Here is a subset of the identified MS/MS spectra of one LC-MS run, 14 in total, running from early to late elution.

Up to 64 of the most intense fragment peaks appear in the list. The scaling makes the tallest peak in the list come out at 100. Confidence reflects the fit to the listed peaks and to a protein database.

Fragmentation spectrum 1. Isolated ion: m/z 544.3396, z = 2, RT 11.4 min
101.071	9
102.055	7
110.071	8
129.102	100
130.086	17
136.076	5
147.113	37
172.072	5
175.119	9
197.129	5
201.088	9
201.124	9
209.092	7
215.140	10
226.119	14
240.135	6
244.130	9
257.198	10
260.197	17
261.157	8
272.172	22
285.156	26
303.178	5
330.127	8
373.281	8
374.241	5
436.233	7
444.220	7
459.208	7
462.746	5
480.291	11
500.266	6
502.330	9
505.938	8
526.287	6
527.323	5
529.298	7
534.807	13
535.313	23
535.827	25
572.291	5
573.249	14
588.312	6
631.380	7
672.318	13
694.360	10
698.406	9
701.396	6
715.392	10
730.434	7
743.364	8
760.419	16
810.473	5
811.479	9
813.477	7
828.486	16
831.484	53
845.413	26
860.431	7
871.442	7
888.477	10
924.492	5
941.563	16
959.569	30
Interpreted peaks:
147.113 y1 +K
260.197 y2 +L
373.281 y3 +I
502.330 y4 +E
730.434 y6 +EV
831.484 y7 +T
959.569 y8 +K
480.291 y8++
257.198 b2 +KK
715.392 b6
828.486 b7 +I
941.563 b8 +L
129.102 y1-H2O
130.086 y1-NH3
813.477 y7-H2O
810.473 b7-H2O
535.827 parent-NH3++
459.208 int TEVE
102.055 imm(E)
Peptide: KKTEVEILK, 0.99
Mods: none
Error: -0.2 ppm
Cleavages seen: 7 of 8
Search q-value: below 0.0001
Protein: Iron-sulfur cluster carrier protein (Celly_0881, F0RD26)
Taxon: Cellulophaga lytica
Observed mass: 1086.665 Da
Probable co-eluting peptide: DKAEEVAQEEKINK [z=3] - b2 244.130, y2 261.157, y3 374.241, b5 573.249, y5 631.380, b6 672.318, y6 760.419, y7 888.477

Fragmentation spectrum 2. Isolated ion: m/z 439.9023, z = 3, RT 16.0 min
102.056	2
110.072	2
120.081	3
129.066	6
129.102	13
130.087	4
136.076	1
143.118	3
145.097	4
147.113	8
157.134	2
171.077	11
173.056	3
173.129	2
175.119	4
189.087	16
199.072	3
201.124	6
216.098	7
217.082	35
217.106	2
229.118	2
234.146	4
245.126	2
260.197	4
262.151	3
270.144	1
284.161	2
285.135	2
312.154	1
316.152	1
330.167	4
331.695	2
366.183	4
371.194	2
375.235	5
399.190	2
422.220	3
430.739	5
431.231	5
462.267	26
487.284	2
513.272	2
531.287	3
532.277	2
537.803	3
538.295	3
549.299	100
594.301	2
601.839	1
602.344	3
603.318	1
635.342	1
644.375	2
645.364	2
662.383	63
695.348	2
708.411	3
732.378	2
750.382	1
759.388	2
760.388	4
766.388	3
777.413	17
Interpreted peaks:
147.113 y1 +K
260.197 y2 +I
732.378 y6
430.739 y7++ +K
487.284 y8++ +L
537.803 y9++ +T
129.102 y1-H2O
130.087 y1-NH3
102.056 a1
216.098 a2
Peptide: ENTLKDEEVIK, 0.90
Mods: none
Error: +2.1 ppm
Cleavages seen: 6 of 10
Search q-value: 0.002
Protein: 2,3-bisphosphoglycerate-independent phosphoglycerate mutase (gpmI, F0RAR1)
Taxon: Cellulophaga lytica
Observed mass: 1316.685 Da
Probable co-eluting peptide: TDISSLSR [z=2] - y1 175.119, b2 217.082, y2 262.151, b3 330.167, y3 375.235, y4 462.267, y5 549.299, y6 662.383, y7 777.413

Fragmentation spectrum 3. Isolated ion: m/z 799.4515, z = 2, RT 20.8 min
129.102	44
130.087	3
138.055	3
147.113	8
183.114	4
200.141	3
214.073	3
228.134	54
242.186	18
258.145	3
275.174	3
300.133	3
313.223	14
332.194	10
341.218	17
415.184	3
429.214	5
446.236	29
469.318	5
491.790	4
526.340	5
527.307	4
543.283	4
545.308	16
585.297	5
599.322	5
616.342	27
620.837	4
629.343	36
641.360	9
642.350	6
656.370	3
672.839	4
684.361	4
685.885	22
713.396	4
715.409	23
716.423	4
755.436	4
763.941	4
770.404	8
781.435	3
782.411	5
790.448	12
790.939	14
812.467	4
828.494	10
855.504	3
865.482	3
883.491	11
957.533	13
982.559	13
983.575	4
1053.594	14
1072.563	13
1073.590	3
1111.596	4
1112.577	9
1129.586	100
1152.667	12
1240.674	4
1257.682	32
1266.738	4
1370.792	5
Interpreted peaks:
147.113 y1 +K
275.174 y2 +Q
332.194 y3 +G
446.236 y4 +N
545.308 y5 +V
616.342 y6 +A
715.409 y7 +V
828.494 y8 +I
957.533 y9 +E
1072.563 y10 +D
1129.586 y11 +G
1257.682 y12 +K
629.343 y12++
685.885 y13++ +L
228.134 b3 +AGV
341.218 b4 +L
469.318 b5 +K
526.340 b6 +G
641.360 b7 +D
770.404 b8 +E
883.491 b9 +I
982.559 b10 +V
1053.594 b11 +A
527.307 b11++
1152.667 b12 +V
129.102 y1-H2O
130.087 y1-NH3
258.145 y2-NH3
429.214 y4-NH3
620.837 y12-NH3++
865.482 b9-H2O
200.141 a3
313.223 a4
790.448 parent-H2O++
790.939 parent-NH3++
242.186 int LK
300.133 int NGQ
415.184 int GDEI
Peptide: AGVLKGDEIVAVNGQK, 0.99
Mods: none
Error: +3.1 ppm
Cleavages seen: 13 of 15
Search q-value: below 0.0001
Protein: Zinc metalloprotease (Celly_1636, F0RAB6)
Taxon: Cellulophaga lytica
Observed mass: 1596.888 Da

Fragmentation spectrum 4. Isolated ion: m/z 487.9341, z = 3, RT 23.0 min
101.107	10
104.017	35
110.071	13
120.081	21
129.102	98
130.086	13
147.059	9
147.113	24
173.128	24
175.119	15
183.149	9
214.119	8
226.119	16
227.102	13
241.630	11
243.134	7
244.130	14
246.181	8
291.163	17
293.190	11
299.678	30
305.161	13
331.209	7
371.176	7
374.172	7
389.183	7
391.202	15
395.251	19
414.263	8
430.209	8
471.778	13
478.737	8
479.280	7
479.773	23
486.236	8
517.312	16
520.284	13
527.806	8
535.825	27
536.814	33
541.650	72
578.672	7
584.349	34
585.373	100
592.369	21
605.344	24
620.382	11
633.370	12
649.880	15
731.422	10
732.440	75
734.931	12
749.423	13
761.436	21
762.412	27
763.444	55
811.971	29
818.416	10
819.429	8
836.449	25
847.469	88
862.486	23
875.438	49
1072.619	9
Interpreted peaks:
147.113 y1 +K
246.181 y2 +V
620.382 y5 +NFI
749.423 y6 +E
836.449 y7 +S
478.737 b8++
129.102 y1-H2O
130.086 y1-NH3
731.422 y6-H2O
819.429 y7-NH3
305.161 b5-NH3++
101.107 imm(K)
110.071 imm(H)
120.081 imm(F)
Peptide: HKFNVSENFIVK, 0.90
Mods: none
Error: +2.0 ppm
Cleavages seen: 6 of 11
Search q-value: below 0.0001
Protein: Phosphate-selective porin O and P (Celly_1652, F0RAS0)
Taxon: Cellulophaga lytica
Observed mass: 1460.780 Da

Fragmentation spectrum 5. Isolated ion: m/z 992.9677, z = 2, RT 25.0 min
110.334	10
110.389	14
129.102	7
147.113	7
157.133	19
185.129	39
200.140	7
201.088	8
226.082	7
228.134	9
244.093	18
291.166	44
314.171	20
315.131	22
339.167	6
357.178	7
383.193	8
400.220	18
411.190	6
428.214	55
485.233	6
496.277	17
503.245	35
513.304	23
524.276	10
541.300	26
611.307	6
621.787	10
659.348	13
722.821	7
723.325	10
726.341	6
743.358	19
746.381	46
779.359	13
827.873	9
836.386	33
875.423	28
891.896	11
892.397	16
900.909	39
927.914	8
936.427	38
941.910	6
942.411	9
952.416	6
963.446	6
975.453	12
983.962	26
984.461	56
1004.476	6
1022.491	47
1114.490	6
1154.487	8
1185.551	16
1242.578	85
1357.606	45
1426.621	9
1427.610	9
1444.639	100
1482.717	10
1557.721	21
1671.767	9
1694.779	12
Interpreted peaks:
147.113 y1 +K
291.166 y3 +GS
503.245 y5 +PD
659.348 y6 +R
746.381 y7 +S
875.423 y8 +E
1022.491 y9 +F
1185.551 y10 +Y
1242.578 y11 +G
621.787 y11++
1357.606 y12 +D
1444.639 y13 +S
722.821 y13++
1557.721 y14 +L
779.359 y14++
1671.767 y15 +N
836.386 y15++
900.909 y16++ +E
936.427 y17++ +A
185.129 b2 +IA
314.171 b3 +E
428.214 b4 +N
541.300 b5 +L
743.358 b7 +SD
963.446 b9 +GY
1694.779 b15
129.102 y1-H2O
485.233 y5-H2O
1004.476 y9-H2O
1426.621 y13-H2O
1427.610 y13-NH3
827.873 y15-NH3++
891.896 y16-H2O++
892.397 y16-NH3++
927.914 y17-NH3++
411.190 b4-NH3
524.276 b5-NH3
611.307 b6-NH3
157.133 a2
400.220 a4
513.304 a5
983.962 parent-H2O++
984.461 parent-NH3++
200.140 int NL-CO
201.088 int AE
226.082 int EN-H2O
228.134 int NL
244.093 int EN
315.131 int AEN
339.167 int ENL-H2O
357.178 int ENL
723.325 y13++ iso1
Peptide: IAENLSDGYFESRPDGSK, 0.99
Mods: none
Error: +1.7 ppm
Cleavages seen: 15 of 17
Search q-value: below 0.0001
Protein: Pyridoxine/pyridoxamine 5'-phosphate oxidase (pdxH, F0RGI2)
Taxon: Cellulophaga lytica
Observed mass: 1983.921 Da

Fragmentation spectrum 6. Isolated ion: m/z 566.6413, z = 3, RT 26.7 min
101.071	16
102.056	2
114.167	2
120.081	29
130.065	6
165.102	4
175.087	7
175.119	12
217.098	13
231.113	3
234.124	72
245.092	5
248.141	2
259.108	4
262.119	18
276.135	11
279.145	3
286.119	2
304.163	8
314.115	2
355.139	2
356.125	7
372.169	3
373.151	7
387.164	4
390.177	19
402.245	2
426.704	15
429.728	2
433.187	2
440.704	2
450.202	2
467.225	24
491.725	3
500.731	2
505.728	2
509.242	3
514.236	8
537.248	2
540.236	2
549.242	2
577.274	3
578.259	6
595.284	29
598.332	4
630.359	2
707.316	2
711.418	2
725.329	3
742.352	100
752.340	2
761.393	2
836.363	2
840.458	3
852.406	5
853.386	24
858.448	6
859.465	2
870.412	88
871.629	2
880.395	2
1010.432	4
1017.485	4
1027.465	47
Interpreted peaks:
175.119 y1 +R
402.245 y3 +VQ
630.359 y5 +EV
761.393 y6 +M
858.448 y7 +P
429.728 y7++
598.332 b5
711.418 b6 +I
840.458 b7 +E
101.071 imm(Q)
102.056 imm(E)
Peptide: ARLEQIEPMEVVQR, 0.90
Mods: none
Error: +5.3 ppm
Cleavages seen: 7 of 13
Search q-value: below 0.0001
Protein: Cysteine--tRNA ligase (cysS, F0RGD0)
Taxon: Cellulophaga lytica
Observed mass: 1696.902 Da
Probable co-eluting peptide: NFQFQYER [z=2] - b2 262.119, y2 304.163, b3 390.177, y3 467.225, b4 537.248, y4 595.284, y5 742.352, y6 870.412

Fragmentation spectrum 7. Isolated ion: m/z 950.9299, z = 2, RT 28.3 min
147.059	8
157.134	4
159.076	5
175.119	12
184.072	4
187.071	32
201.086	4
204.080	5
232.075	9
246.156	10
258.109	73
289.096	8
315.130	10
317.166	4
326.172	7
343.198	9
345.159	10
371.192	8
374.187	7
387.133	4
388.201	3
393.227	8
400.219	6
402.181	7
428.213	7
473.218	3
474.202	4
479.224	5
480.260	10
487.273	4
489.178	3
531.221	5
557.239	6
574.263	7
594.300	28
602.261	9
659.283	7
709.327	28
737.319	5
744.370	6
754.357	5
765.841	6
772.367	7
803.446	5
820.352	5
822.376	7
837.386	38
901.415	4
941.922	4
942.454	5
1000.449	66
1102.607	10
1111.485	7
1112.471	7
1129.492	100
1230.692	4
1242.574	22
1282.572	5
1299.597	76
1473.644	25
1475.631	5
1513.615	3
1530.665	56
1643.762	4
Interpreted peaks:
175.119 y1 +R
246.156 y2 +A
393.227 y3 +F
480.260 y4 +S
594.300 y5 +N
709.327 y6 +D
837.386 y7 +Q
1000.449 y8 +Y
1129.492 y9 +E
1242.574 y10 +I
1299.597 y11 +G
1473.644 y12 +C[+71.0371]
737.319 y12++
1530.665 y13 +G
765.841 y13++
1643.762 y14 +L
822.376 y14++
187.071 b2 +GE
258.109 b3 +A
371.192 b4 +L
428.213 b5 +G
602.261 b6 +C[+71.0371]
659.283 b7 +G
772.367 b8 +I
901.415 b9 +E
820.352 y7-NH3
1111.485 y9-H2O
1112.471 y9-NH3
1282.572 y11-NH3
754.357 b8-H2O
159.076 a2
343.198 a4
400.219 a5
574.263 a6
744.370 a8
941.922 parent-H2O++
201.086 int EA
204.080 int GC[+71.0371]-CO
232.075 int GC[+71.0371]
289.096 int GC[+71.0371]G
345.159 int LGC[+71.0371]
402.181 int LGC[+71.0371]G
474.202 int C[+71.0371]GIE
Peptide: GEALGC[+71.0371]GIEYQDNSFAR, 0.90
Protein: Secretion system C-terminal sorting domain-containing protein (Celly_1734, F0RBD6)
Taxon: Cellulophaga lytica
Observed mass: 1899.845 Da

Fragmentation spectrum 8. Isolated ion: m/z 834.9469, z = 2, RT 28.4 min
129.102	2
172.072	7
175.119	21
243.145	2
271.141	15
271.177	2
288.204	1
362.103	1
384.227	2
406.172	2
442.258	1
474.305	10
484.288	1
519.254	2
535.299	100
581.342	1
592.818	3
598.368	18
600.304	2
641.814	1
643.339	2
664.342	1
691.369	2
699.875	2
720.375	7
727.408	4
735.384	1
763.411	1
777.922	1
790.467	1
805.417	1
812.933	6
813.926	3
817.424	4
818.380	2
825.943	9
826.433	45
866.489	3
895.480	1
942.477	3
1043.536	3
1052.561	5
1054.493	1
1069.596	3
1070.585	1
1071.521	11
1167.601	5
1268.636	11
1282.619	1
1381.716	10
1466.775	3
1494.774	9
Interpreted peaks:
175.119 y1 +R
288.204 y2 +I
598.368 y5 +PNV
727.408 y6 +E
442.258 y7++ +R
1069.596 y8 +W
535.299 y8++
592.818 y9++ +D
643.339 y10++ +T
699.875 y11++ +I
777.922 y13++ +GV
172.072 b2 +NG
271.141 b3 +V
384.227 b4 +I
600.304 b6 +TD
942.477 b8 +WR
1071.521 b9 +E
1282.619 b11 +PN
641.814 b11++
1494.774 b13 +VI
271.177 y2-NH3
484.288 y4-NH3
581.342 y5-NH3
866.489 y7-NH3
1052.561 y8-NH3
1167.601 y9-NH3
1268.636 y10-NH3
1381.716 y11-NH3
691.369 y11-NH3++
1054.493 b9-NH3
243.145 a3
1466.775 a13
825.943 parent-H2O++
826.433 parent-NH3++
Peptide: NGVITDWREPNVIR, 0.99
Mods: none
Error: +2.9 ppm
Cleavages seen: 12 of 13
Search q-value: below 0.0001
Protein: Kynureninase (kynU, F0RAN9)
Taxon: Cellulophaga lytica
Observed mass: 1667.879 Da

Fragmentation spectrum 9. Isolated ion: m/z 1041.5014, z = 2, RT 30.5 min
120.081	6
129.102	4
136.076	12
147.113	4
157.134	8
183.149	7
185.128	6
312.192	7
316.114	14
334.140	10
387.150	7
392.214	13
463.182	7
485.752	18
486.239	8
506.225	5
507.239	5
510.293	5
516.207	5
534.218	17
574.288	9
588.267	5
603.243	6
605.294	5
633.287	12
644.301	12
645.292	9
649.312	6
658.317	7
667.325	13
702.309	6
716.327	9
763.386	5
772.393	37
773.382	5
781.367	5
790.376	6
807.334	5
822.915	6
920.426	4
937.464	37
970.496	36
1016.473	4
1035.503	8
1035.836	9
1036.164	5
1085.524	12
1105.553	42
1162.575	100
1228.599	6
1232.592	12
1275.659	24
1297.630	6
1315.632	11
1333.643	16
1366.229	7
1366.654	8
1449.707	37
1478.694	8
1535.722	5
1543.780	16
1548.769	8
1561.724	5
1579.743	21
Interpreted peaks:
147.113 y1 +K
510.293 y4 +SYL
937.464 y8
1105.553 y10 +PA
1162.575 y11 +G
1275.659 y12 +I
1449.707 y13 +C[+71.0371]
1548.769 y14 +V
334.140 b3 +FAD
463.182 b4 +E
534.218 b5 +A
633.287 b6 +V
807.334 b7 +C[+71.0371]
920.426 b8 +I
129.102 y1-H2O
516.207 b5-H2O
506.225 a5
605.294 a6
316.114 int ADE
387.150 int ADEA
120.081 imm(F)
136.076 imm(Y)
Peptide: FADEAVC[+71.0371]IGPAPSNESYLK, 0.90
Protein: Biotin carboxylase (Celly_1266, F0RGR5)
Taxon: Cellulophaga lytica
Observed mass: 2080.988 Da
Probable co-eluting peptide: ALTGWVERGEESYTPITFDPTKHDTGSK [z=3] - b2 185.128, y4 392.214, y5 507.239, y6 644.301, y7 772.393, y9 970.496, y10 1085.524, b11 1228.599, y11 1232.592, b12 1315.632, y12 1333.643, b13 1478.694, y14 1543.780, b14 1579.743

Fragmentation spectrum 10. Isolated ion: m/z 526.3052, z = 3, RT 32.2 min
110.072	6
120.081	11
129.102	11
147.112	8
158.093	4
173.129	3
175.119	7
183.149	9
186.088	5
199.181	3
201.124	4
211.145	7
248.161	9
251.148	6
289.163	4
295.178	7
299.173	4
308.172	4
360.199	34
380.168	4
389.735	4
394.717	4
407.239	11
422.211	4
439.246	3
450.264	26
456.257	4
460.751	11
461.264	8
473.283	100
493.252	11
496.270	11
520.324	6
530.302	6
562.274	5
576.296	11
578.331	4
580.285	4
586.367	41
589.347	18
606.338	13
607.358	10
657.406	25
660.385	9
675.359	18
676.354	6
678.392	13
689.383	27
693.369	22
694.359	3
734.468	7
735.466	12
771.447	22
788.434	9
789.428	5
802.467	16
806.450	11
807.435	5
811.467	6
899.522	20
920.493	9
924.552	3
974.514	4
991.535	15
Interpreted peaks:
147.112 y1 +K
576.296 y5
689.383 y6 +I
802.467 y7 +L
899.522 y8 +P
450.264 y8++
251.148 b2 +HL
308.172 b3 +G
407.239 b4 +V
520.324 b5 +L
607.358 b6 +S
678.392 b7 +A
129.102 y1-H2O
589.347 b6-H2O
295.178 b6-H2O++
660.385 b7-H2O
110.072 imm(H)
Peptide: HLGVLSAPLIDNSLK, 0.90
Mods: none
Error: -3.0 ppm
Cleavages seen: 10 of 14
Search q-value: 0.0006
Protein: Amidase (Celly_0477, F0R9J0)
Taxon: Cellulophaga lytica
Observed mass: 1575.894 Da

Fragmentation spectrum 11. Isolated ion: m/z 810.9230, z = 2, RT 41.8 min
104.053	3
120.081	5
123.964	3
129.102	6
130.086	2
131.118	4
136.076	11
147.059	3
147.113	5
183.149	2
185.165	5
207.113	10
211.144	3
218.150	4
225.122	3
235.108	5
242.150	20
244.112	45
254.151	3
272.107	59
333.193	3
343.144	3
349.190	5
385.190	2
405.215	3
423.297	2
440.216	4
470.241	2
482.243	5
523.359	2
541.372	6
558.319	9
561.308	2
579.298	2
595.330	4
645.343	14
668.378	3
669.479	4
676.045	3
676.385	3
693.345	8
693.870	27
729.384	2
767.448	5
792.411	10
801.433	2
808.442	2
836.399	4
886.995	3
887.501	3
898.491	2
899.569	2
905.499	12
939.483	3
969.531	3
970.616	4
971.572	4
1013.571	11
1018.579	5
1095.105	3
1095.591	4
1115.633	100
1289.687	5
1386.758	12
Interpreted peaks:
147.113 y1 +K
218.150 y2 +A
349.190 y3 +M
579.298 y5 +MV
693.345 y6 +N
792.411 y7 +V
905.499 y8 +L
1018.579 y9 +L
1115.633 y10 +P
558.319 y10++
1289.687 y11 +C[+71.0371]
645.343 y11++
693.870 y12++ +P
729.384 y13++ +A
235.108 b2 +YA
129.102 y1-H2O
130.086 y1-NH3
207.113 a2
183.149 int PL-CO
211.144 int PL
244.112 int PC[+71.0371]-CO
272.107 int PC[+71.0371]
343.144 int APC[+71.0371]
385.190 int C[+71.0371]PL
423.297 int PLLV
482.243 int PC[+71.0371]PL
595.330 int PC[+71.0371]PLL
668.378 int PLLVNM
104.053 imm(M)
136.076 imm(Y)
Peptide: YAPC[+71.0371]PLLVNMVMAK, 0.90
Protein: 3-hydroxybutyryl-CoA dehydrogenase (Celly_3277, F0RF77)
Taxon: Cellulophaga lytica
Observed mass: 1619.831 Da
Probable co-eluting peptide: IQYPGVADSISTDLAMVKPIAIK [z=3] - b2 242.150, b3 405.215, y5 541.372, y8 899.569, y9 970.616

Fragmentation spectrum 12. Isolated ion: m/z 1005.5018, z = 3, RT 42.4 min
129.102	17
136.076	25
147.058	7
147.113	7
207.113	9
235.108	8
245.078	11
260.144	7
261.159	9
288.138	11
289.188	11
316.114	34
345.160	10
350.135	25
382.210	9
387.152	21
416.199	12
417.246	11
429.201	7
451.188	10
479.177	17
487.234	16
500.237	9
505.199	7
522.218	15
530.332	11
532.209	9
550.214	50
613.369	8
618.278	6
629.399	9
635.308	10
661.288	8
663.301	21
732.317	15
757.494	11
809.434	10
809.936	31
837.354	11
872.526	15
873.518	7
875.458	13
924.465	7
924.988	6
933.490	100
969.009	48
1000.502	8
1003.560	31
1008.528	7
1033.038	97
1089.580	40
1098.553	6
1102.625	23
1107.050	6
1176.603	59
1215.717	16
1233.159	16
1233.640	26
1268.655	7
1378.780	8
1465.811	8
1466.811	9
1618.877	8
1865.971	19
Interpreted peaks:
147.113 y1 +K
289.188 y3 +AA
417.246 y4 +Q
530.332 y5 +I
629.399 y6 +V
757.494 y7 +K
872.526 y8 +D
1003.560 y9 +M
1102.625 y10 +V
1215.717 y11 +L
1378.780 y12 +Y
1465.811 y13 +S
1865.971 y17
933.490 y17++
969.009 y18++ +A
1033.038 y20++ +GA
1089.580 y21++ +L
1176.603 y22++ +C[+71.0371]
1268.655 y24++ +AI
235.108 b2 +YA
350.135 b3 +D
479.177 b4 +E
550.214 b5 +A
663.301 b6 +I
837.354 b7 +C[+71.0371]
129.102 y1-H2O
532.209 b5-H2O
207.113 a2
522.218 a5
635.308 a6
245.078 int DE
260.144 int IC[+71.0371]-CO
288.138 int IC[+71.0371]
316.114 int ADE
345.160 int C[+71.0371]LG
387.152 int ADEA
416.199 int C[+71.0371]LGA
429.201 int DEAI
136.076 imm(Y)
1466.811 y13 iso1
Peptide: YADEAIC[+71.0371]LGAAPSSESYLVMDKVIQAAK, 0.90
Protein: Pyruvate carboxylase (Celly_2420, F0RHH1)
Taxon: Cellulophaga lytica
Observed mass: 3013.484 Da

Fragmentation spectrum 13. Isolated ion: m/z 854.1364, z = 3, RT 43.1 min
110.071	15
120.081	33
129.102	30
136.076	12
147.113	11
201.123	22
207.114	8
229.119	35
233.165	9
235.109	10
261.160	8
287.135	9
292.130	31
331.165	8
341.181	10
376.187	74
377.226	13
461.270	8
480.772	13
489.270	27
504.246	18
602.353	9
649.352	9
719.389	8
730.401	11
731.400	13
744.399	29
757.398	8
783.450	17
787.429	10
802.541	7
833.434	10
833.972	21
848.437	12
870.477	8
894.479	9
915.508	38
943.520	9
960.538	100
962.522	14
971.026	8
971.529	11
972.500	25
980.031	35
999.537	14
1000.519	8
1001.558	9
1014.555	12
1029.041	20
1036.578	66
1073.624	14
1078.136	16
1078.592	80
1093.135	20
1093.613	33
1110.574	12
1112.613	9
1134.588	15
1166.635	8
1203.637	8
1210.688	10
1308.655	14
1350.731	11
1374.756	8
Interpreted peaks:
147.113 y1 +K
461.270 y5
649.352 y7 +ST
960.538 y10 +PTI
480.772 y10++
1073.624 y11 +I
1210.688 y12 +H
783.450 y16++
833.972 y17++ +T
915.508 y18++ +Y
980.031 y19++ +E
1036.578 y20++ +L
1166.635 y22++ +FI
229.119 b2 +DL
376.187 b3 +F
489.270 b4 +I
602.353 b5 +L
731.400 b6 +E
1350.731 b12
744.399 b13++ +H
129.102 y1-H2O
943.520 y10-NH3
971.026 y19-H2O++
971.529 y19-NH3++
201.123 a2
233.165 int LF-CO
261.160 int LF
110.071 imm(H)
120.081 imm(F)
136.076 imm(Y)
Peptide: DLFILEYTGGKLHIPTISTAGSVK, 0.90
Mods: none
Error: -2.9 ppm
Cleavages seen: 13 of 23
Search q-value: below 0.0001
Protein: Amidohydrolase (Celly_2741, F0RAY1)
Taxon: Cellulophaga lytica
Observed mass: 2559.387 Da

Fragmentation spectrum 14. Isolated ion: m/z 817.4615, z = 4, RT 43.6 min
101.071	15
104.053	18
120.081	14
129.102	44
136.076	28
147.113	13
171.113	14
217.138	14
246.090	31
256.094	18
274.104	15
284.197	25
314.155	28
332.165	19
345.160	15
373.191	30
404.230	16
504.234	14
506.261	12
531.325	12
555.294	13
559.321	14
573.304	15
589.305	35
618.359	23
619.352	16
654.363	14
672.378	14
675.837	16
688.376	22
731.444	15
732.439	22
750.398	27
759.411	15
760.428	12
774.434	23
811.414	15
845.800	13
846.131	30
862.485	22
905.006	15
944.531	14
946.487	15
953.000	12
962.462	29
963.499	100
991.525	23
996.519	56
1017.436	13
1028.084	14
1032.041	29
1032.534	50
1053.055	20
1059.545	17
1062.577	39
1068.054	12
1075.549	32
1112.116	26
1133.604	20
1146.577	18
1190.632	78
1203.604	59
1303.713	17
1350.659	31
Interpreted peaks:
774.434 y6
944.531 y8 +GL
1059.545 y9 +D
750.398 y13++
905.006 y16++ +PIV
845.800 y23+++
506.261 b4
619.352 b5 +L
732.439 b6 +L
1190.632 b22++
120.081 imm(F)
846.131 y23+++ iso1
Peptide: TEKFLLPSSDVLKPIVPETLDGLGLDWKR, 0.90
Mods: none
Error: +6.3 ppm
Cleavages seen: 9 of 28
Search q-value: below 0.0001
Protein: Uroporphyrinogen III synthase HEM4 (Celly_0988, F0RE55)
Taxon: Cellulophaga lytica
Observed mass: 3265.817 Da
Probable co-eluting peptide: MTVIGAVFGAVGTAGQR [z=2] - b3 332.165, b6 573.304, y6 589.305, b7 672.378, y7 688.376, y8 759.411, y10 963.499, y11 1062.577, y12 1133.604, y14 1303.713

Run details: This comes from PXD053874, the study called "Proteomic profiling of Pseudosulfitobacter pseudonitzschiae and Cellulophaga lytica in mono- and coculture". Species in the dataset: Cellulophaga lytica and Pseudosulfitobacter pseudonitzschiae. Protease: trypsin. Spectra were recorded on Orbitrap Exploris 480 using HCD fragmentation.